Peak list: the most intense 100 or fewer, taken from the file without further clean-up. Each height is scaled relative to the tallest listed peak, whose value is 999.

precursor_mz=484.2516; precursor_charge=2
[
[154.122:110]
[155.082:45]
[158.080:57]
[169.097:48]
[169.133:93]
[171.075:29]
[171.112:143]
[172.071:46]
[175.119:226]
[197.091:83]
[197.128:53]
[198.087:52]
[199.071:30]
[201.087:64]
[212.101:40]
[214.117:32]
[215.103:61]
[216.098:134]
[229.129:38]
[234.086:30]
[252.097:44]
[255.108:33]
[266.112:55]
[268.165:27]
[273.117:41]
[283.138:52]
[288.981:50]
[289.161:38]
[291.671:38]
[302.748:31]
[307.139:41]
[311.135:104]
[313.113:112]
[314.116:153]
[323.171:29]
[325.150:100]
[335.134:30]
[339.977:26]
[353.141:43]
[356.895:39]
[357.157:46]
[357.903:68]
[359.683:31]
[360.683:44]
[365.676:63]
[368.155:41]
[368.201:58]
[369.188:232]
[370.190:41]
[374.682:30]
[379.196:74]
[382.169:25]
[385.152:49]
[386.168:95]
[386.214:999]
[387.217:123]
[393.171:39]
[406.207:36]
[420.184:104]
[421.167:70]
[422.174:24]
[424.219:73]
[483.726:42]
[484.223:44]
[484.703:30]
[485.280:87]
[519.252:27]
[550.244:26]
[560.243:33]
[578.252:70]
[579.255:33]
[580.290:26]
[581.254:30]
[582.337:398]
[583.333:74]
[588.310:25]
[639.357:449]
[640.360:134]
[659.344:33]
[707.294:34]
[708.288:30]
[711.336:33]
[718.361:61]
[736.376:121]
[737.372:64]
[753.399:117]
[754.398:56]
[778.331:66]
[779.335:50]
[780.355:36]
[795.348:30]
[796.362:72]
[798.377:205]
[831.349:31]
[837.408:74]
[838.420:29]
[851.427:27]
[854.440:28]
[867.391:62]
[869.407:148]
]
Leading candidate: (+42.01)-ATNGPVPNR (prob. 99%)
Mods: acetylation on the N-terminus
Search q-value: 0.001
Protein match: Uncharacterized protein (CHLRE_16g676402v5, A0A2K3CVC8)
Location: 2-10
Precursor neutral mass: 966.489 Da
Order not fixed by the main ion series: P5-V6
Fragment matches: 155.08 = internal GP; 169.13 = internal PV-CO; 172.07 = internal NG; 175.12 = y1; 197.09 = b2-H2O; 197.13 = internal PV; 198.09 = internal TN-H2O; 212.10 = internal PN; 215.10 = b2; 216.10 = internal TN; 255.11 = internal TNG-H2O; 273.12 = internal TNG; 289.16 = y2; 291.67 = y5++; 311.14 = b3-H2O; 368.16 = b4-H2O; 369.19 = y3-NH3; 370.19 = y3-NH3 isotope; 386.17 = b4; 386.21 = y3; 387.22 = y3 isotope; 582.34 = y5; 639.36 = y6; 640.36 = y6 isotope; 736.38 = y7-NH3; 737.37 = y7-NH3 isotope; 753.40 = y7; 754.40 = y7 isotope; 854.44 = y8

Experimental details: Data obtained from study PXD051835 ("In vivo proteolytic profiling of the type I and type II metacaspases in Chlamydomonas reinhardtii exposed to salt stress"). This sample is of Chlamydomonas reinhardtii origin. Cell lysis, protein N-termini and lysines butyrylated with light (wild type) or heavy 13C4 (mutant) NHS-butyrate, 1:1 mixing, ArgC-like trypsin digestion, SCX N-terminal peptide enrichment, methionine oxidation; nanoLC C18, Q Exactive HF DDA top-8. Sample conditions: material: cells; extract: N-terminal peptides enriched by strong cation exchange; mix: wild type (light label) and metacaspase mutant (heavy label). Digestion protease: trypsin. Peptides were fragmented with HCD and the spectra were recorded on Q Exactive HF.